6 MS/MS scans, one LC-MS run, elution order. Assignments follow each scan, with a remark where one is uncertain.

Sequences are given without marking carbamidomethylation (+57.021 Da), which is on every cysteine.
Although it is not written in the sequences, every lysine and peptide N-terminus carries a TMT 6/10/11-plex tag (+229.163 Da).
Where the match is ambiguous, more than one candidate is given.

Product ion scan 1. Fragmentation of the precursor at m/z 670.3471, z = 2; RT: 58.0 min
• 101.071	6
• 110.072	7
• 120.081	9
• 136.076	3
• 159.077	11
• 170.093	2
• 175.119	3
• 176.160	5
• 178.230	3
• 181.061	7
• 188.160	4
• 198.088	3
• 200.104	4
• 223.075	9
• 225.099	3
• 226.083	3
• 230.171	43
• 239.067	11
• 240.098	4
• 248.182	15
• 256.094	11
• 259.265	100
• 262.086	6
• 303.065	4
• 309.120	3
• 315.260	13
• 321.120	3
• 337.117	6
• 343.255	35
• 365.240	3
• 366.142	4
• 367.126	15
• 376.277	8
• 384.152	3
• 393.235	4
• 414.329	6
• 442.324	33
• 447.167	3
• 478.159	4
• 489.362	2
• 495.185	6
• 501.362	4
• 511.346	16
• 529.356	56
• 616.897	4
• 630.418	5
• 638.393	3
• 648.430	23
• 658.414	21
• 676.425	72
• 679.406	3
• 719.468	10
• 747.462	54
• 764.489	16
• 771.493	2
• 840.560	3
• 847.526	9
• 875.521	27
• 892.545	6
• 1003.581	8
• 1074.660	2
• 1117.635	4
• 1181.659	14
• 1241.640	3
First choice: LVSFAQQNM(+15.99)G (confidence 99%)
Modifications: oxidation on M9
Specificity: one end was not made by the enzyme
Interpreted peaks:
• 101.071	6 Imm-Q
• 110.072	7 ?
• 120.081	9 Imm-F
• 136.076	3 ?
• 159.077	11 y2-CH4SO
• 170.093	2 ?
• 175.119	3 ?
• 176.160	5 ?
• 178.230	3 ?
• 181.061	7 ?
• 188.160	4 ?
• 198.088	3 ?
• 200.104	4 internal AQ
• 223.075	9 y2
• 225.099	3 ?
• 226.083	3 ?
• 230.171	43 intact tag
• 239.067	11 ?
• 240.098	4 ?
• 248.182	15 ?
• 256.094	11 ?
• 259.265	100 ?
• 262.086	6 internal NM(+15.99)
• 303.065	4 ?
• 309.120	3 ?
• 315.260	13 a1
• 321.120	3 ?
• 337.117	6 y3
• 343.255	35 b1
• 365.240	3 ?
• 366.142	4 ?
• 367.126	15 ?
• 376.277	8 ?
• 384.152	3 ?
• 393.235	4 ?
• 414.329	6 a2
• 442.324	33 b2
• 447.167	3 y4-H2O
• 478.159	4 ?
• 489.362	2 ?
• 495.185	6 ?
• 501.362	4 a3
• 511.346	16 b3-H2O
• 529.356	56 b3
• 616.897	4 ?
• 630.418	5 ?
• 638.393	3 ?
• 648.430	23 a4
• 658.414	21 b4-H2O
• 676.425	72 b4
• 679.406	3 ?
• 719.468	10 a5
• 747.462	54 b5
• 764.489	16 ?
• 771.493	2 ?
• 840.560	3 ?
• 847.526	9 a6
• 875.521	27 b6
• 892.545	6 ?
• 1003.581	8 b7
• 1074.660	2 ?
• 1117.635	4 ?
• 1181.659	14 ?
• 1241.640	3 ?

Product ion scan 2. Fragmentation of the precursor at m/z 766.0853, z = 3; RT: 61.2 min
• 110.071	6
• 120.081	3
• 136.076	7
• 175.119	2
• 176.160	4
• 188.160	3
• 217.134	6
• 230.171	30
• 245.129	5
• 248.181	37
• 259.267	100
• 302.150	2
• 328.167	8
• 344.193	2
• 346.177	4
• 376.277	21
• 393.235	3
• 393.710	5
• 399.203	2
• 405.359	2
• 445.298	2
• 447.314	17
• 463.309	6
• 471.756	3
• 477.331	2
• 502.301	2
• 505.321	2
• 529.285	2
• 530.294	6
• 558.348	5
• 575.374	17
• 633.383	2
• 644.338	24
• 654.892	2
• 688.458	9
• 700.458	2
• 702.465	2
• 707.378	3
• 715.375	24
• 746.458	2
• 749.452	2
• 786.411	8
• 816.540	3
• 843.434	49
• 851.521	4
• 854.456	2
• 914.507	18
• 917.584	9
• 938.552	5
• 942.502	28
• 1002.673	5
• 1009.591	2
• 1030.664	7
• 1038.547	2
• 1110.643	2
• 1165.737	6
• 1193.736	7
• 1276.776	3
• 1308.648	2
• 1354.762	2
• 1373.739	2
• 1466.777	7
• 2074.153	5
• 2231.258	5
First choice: YHNAAGVPFTASYIQAK (confidence 99%)
Modifications: only the fixed ones
Specificity: one end was not made by the enzyme
Interpreted peaks:
• 110.071	6 Imm-H
• 120.081	3 Imm-F
• 136.076	7 Imm-Y
• 175.119	2 ?
• 176.160	4 ?
• 188.160	3 ?
• 217.134	6 internal PF-CO
• 230.171	30 intact tag
• 245.129	5 internal PF
• 248.181	37 ?
• 259.267	100 ?
• 302.150	2 ?
• 328.167	8 internal PFT-H2O
• 344.193	2 ?
• 346.177	4 internal PFT
• 376.277	21 y1
• 393.235	3 b1
• 393.710	5 b5(2+)
• 399.203	2 ?
• 405.359	2 ?
• 445.298	2 ?
• 447.314	17 y2
• 463.309	6 ?
• 471.756	3 b7(2+)
• 477.331	2 ?
• 502.301	2 a2
• 505.321	2 ?
• 529.285	2 ?
• 530.294	6 b2
• 558.348	5 y3-NH3
• 575.374	17 y3
• 633.383	2 ?
• 644.338	24 b3
• 654.892	2 ?
• 688.458	9 y4
• 700.458	2 ?
• 702.465	2 ?
• 707.378	3 ?
• 715.375	24 b4
• 746.458	2 ?
• 749.452	2 ?
• 786.411	8 b5
• 816.540	3 ?
• 843.434	49 b6
• 851.521	4 y5
• 854.456	2 ?
• 914.507	18 a7
• 917.584	9 ?
• 938.552	5 y6
• 942.502	28 b7
• 1002.673	5 ?
• 1009.591	2 y7
• 1030.664	7 ?
• 1038.547	2 ?
• 1110.643	2 y8
• 1165.737	6 ?
• 1193.736	7 ?
• 1276.776	3 ?
• 1308.648	2 ?
• 1354.762	2 y10
• 1373.739	2 ?
• 1466.777	7 ?
• 2074.153	5 ?
• 2231.258	5 ?

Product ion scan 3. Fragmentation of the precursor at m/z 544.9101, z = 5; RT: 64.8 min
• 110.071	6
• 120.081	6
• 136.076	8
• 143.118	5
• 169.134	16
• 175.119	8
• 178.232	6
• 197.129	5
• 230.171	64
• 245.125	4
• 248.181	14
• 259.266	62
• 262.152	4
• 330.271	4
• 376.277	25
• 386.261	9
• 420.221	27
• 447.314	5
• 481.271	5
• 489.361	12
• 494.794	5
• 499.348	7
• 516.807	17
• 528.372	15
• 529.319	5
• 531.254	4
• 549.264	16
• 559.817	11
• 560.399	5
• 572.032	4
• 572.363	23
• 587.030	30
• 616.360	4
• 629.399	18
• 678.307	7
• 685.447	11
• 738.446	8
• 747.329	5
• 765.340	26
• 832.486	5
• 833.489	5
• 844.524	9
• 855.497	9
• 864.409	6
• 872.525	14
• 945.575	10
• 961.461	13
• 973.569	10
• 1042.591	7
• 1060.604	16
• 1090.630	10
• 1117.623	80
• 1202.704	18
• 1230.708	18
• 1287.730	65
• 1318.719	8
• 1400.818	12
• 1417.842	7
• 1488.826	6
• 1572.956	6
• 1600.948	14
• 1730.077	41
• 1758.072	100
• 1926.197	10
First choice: IRFPETSGIGIKPVSEEGTSR via the M+2 peak (confidence 99%)
Modifications: only the fixed ones
Interpreted peaks:
• 110.071	6 ?
• 120.081	6 Imm-F
• 136.076	8 ?
• 143.118	5 ?
• 169.134	16 internal PV-CO
• 175.119	8 y1
• 178.232	6 ?
• 197.129	5 internal PV
• 230.171	64 intact tag
• 245.125	4 y2-NH3
• 248.181	14 ?
• 259.266	62 ?
• 262.152	4 y2
• 330.271	4 ?
• 376.277	25 ?
• 386.261	9 ?
• 420.221	27 y4
• 447.314	5 ?
• 481.271	5 ?
• 489.361	12 ?
• 494.794	5 ?
• 499.348	7 ?
• 516.807	17 ?
• 528.372	15 internal GIK
• 529.319	5 ?
• 531.254	4 y5-H2O
• 549.264	16 y5
• 559.817	11 ?
• 560.399	5 ?
• 572.032	4 ?
• 572.363	23 ?
• 587.030	30 ?
• 616.360	4 ?
• 629.399	18 b3-NH3
• 678.307	7 y6
• 685.447	11 ?
• 738.446	8 ?
• 747.329	5 y7-H2O
• 765.340	26 y7
• 832.486	5 ?
• 833.489	5 ?
• 844.524	9 a5
• 855.497	9 b5-NH3
• 864.409	6 y8
• 872.525	14 b5
• 945.575	10 a6
• 961.461	13 y9
• 973.569	10 b6
• 1042.591	7 b7-H2O
• 1060.604	16 b7
• 1090.630	10 ?
• 1117.623	80 b8
• 1202.704	18 ?
• 1230.708	18 b9
• 1287.730	65 b10
• 1318.719	8 y10
• 1400.818	12 b11
• 1417.842	7 ?
• 1488.826	6 y12
• 1572.956	6 ?
• 1600.948	14 ?
• 1730.077	41 a12
• 1758.072	100 b12
• 1926.197	10 ?

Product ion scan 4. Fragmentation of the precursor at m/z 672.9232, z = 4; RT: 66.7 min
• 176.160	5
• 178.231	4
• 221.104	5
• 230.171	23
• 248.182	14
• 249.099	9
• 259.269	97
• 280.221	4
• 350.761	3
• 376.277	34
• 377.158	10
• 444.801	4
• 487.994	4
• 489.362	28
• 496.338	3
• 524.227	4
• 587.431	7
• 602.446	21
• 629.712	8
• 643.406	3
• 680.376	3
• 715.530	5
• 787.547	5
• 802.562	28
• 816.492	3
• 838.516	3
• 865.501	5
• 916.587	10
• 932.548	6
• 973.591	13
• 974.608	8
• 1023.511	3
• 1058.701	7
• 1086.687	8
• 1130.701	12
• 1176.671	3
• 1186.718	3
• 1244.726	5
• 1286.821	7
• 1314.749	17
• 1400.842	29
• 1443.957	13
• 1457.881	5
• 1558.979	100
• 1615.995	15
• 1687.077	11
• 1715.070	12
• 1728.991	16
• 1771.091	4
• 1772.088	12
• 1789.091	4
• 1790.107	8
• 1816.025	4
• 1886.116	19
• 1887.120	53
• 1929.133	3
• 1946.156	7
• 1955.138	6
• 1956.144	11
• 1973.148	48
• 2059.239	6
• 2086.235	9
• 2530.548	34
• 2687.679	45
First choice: KLSEGIKN(+0.98)GVGN(+0.98)SILIK (confidence 99%)
Modifications: deamidation on N8 and deamidation on N12
Interpreted peaks:
• 176.160	5 ?
• 178.231	4 ?
• 221.104	5 ?
• 230.171	23 intact tag
• 248.182	14 ?
• 249.099	9 ?
• 259.269	97 ?
• 280.221	4 ?
• 350.761	3 b2(2+)
• 376.277	34 y1
• 377.158	10 ?
• 444.801	4 ?
• 487.994	4 ?
• 489.362	28 y2
• 496.338	3 ?
• 524.227	4 ?
• 587.431	7 b1
• 602.446	21 y3
• 629.712	8 b12(3+)
• 643.406	3 ?
• 680.376	3 ?
• 715.530	5 y4
• 787.547	5 b3
• 802.562	28 y5
• 816.492	3 ?
• 838.516	3 ?
• 865.501	5 ?
• 916.587	10 b4
• 932.548	6 ?
• 973.591	13 ?
• 974.608	8 y7
• 1023.511	3 ?
• 1058.701	7 a6
• 1086.687	8 b6
• 1130.701	12 y9
• 1176.671	3 ?
• 1186.718	3 ?
• 1244.726	5 ?
• 1286.821	7 ?
• 1314.749	17 ?
• 1400.842	29 ?
• 1443.957	13 b7
• 1457.881	5 ?
• 1558.979	100 b8
• 1615.995	15 b9
• 1687.077	11 a10
• 1715.070	12 b10
• 1728.991	16 ?
• 1771.091	4 ?
• 1772.088	12 b11
• 1789.091	4 ?
• 1790.107	8 ?
• 1816.025	4 ?
• 1886.116	19 ?
• 1887.120	53 b12
• 1929.133	3 ?
• 1946.156	7 ?
• 1955.138	6 ?
• 1956.144	11 b13-H2O
• 1973.148	48 ?
• 2059.239	6 ?
• 2086.235	9 ?
• 2530.548	34 ?
• 2687.679	45 ?

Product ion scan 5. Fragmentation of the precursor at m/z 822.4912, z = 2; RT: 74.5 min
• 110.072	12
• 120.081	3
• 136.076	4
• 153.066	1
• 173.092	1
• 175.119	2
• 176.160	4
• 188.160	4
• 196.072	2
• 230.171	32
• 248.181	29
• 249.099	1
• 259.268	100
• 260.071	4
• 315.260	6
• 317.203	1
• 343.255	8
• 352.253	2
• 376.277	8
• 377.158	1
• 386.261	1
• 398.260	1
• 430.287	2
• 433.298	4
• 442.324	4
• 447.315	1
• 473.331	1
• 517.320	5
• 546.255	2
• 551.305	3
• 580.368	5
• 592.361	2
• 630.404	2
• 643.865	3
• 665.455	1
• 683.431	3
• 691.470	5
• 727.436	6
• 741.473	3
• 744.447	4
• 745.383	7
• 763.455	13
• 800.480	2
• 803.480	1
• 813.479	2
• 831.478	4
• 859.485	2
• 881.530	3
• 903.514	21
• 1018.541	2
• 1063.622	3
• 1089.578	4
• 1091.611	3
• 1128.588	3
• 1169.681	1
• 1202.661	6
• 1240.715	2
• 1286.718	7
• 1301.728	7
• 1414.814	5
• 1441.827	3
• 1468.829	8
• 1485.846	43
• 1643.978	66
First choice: LVLADGITYAK plus a sodium ion in place of a proton (+21.982 Da), site not determined (confidence 40%)
Interpreted peaks:
• 110.072	12 ?
• 120.081	3 ?
• 136.076	4 Imm-Y
• 153.066	1 ?
• 173.092	1 ?
• 175.119	2 ?
• 176.160	4 ?
• 188.160	4 ?
• 196.072	2 ?
• 230.171	32 intact tag
• 248.181	29 ?
• 249.099	1 ?
• 259.268	100 ?
• 260.071	4 ?
• 315.260	6 a1
• 317.203	1 ?
• 343.255	8 b1
• 352.253	2 ?
• 376.277	8 y1
• 377.158	1 ?
• 386.261	1 ?
• 398.260	1 ?
• 430.287	2 y2-NH3
• 433.298	4 ?
• 442.324	4 b2
• 447.315	1 y2
• 473.331	1 ?
• 517.320	5 ?
• 546.255	2 ?
• 551.305	3 ?
• 580.368	5 ?
• 592.361	2 ?
• 630.404	2 ?
• 643.865	3 ?
• 665.455	1 ?
• 683.431	3 ?
• 691.470	5 ?
• 727.436	6 ?
• 741.473	3 ?
• 744.447	4 ?
• 745.383	7 ?
• 763.455	13 b5
• 800.480	2 ?
• 803.480	1 ?
• 813.479	2 ?
• 831.478	4 ?
• 859.485	2 ?
• 881.530	3 y6
• 903.514	21 ?
• 1018.541	2 y7
• 1063.622	3 ?
• 1089.578	4 y8
• 1091.611	3 ?
• 1128.588	3 ?
• 1169.681	1 ?
• 1202.661	6 y9
• 1240.715	2 ?
• 1286.718	7 ?
• 1301.728	7 y10
• 1414.814	5 ?
• 1441.827	3 ?
• 1468.829	8 ?
• 1485.846	43 ?
• 1643.978	66 p

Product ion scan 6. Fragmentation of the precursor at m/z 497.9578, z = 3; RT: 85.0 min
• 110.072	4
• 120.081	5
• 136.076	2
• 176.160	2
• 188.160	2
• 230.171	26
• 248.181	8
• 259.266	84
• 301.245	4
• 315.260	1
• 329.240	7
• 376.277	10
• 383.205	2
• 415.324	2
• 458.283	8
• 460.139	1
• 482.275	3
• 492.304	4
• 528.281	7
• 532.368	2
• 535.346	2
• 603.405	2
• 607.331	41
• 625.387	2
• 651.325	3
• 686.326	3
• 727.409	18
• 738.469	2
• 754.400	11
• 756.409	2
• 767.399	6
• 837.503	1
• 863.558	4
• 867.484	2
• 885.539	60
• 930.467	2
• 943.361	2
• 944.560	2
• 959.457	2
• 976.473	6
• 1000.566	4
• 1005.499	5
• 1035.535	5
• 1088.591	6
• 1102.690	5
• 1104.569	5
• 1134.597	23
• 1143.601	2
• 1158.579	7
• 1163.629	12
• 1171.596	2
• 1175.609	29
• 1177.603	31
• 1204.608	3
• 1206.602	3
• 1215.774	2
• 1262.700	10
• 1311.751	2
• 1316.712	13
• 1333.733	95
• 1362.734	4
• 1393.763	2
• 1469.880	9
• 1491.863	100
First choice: no confident match

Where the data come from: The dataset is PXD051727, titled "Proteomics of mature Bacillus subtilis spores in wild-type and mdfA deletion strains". In terms of species, the sample is from Bacillus subtilis PY79. Experimental condition: strain: PY79; material: mature spores; extract: high pH reversed-phase peptide fraction; fraction: 6. The proteins were cleaved with trypsin. Instrument = Orbitrap Fusion.